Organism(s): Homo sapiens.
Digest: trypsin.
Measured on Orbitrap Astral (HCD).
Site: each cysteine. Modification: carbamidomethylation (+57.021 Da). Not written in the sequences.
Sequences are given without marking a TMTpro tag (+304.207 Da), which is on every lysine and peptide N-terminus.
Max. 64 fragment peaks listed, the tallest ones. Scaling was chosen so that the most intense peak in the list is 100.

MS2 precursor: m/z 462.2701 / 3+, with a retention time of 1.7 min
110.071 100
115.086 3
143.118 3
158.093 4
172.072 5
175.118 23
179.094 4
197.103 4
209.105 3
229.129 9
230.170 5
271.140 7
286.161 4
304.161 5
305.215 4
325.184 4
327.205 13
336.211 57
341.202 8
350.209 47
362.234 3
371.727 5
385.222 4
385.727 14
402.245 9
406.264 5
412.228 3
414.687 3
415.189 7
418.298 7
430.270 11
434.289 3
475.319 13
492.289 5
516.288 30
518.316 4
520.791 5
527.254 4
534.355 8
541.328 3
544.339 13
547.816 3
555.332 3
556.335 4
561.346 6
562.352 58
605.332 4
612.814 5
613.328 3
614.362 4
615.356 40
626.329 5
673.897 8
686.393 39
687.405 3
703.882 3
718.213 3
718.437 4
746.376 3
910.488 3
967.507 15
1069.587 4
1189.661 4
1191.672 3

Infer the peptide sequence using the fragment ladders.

Precursor (3+) at m/z 462.2701: neutral mass 1383.788 Da.

We read the y series from the C-terminus, starting from water plus a proton (19.018):
y1 175.118: +156.100 = R
y ion 402.245: +227.127 = a mass that would fit A + R, or L/I + N, or Q + V
y ion 516.288: +114.043 = N
y ion 615.356: +99.068 = V
y ion 686.393: +71.037 = A
y ion 910.488: +224.095 = a mass that would fit H + S
y ion 967.507: +57.019 = G
What is left from the last y ion to MH+: 417.29 = L/I with the terminal +304.21

b ladder, starting at 1.007 for a proton, read from the N-terminus:
b1 418.298: +417.291 = L/I with the terminal +304.21
b2 475.319: +57.021 = G
b3 562.352: +87.033 = S

The complement of y 686.393 lies 137.06 from b 562.352: H

From these steps alone: LGSHAVN[227.127 Da]R. L is written for L/I.

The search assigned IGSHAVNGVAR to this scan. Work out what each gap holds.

GVA weighs 227.127, for the gap of 227.127.
The peptide's calculated mass is 1383.791 Da.

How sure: firm
Peaks accounted for:
* 110.071 = imm H
* 158.093 = y1-NH3+
* 172.072 = int(NG)
* 175.118 = y1+
* 229.129 = y2-NH3+
* 271.140 = int(VNG)
* 305.215 = cleaved tag
* 341.202 = b4-H2O++
* 350.209 = b4++
* 385.222 = y4-NH3+
* 385.727 = b5++
* 402.245 = y4+
* 412.228 = y8++
* 418.298 = b1+
* 475.319 = b2+
* 516.288 = y5+
* 520.791 = b8++
* 534.355 = a3+
* 544.339 = b3-H2O+
* 562.352 = b3+
* 615.356 = y6+
* 686.393 = y7+
* 910.488 = y9+
* 967.507 = y10+